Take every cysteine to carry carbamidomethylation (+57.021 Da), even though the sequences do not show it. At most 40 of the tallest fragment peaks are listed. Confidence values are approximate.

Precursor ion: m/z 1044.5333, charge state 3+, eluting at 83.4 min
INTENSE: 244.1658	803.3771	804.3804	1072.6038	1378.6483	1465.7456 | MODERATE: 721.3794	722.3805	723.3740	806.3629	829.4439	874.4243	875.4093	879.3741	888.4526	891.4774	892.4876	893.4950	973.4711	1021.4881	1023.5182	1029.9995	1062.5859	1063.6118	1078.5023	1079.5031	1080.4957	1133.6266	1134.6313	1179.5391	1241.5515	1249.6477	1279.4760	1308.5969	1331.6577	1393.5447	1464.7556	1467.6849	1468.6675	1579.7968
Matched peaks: no ion series assigned
Best candidate: no confident match
Precursor neutral mass: 3130.578 Da

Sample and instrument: The sample material stems from Homo sapiens. Conditions of this sample: material: depleted plasma; time: baseline; treatment: none (pre-treatment); clinical group: axial spondyloarthritis, non-responder. Protein cleavage by trypsin. What were the spectra measured on? Q Exactive HF.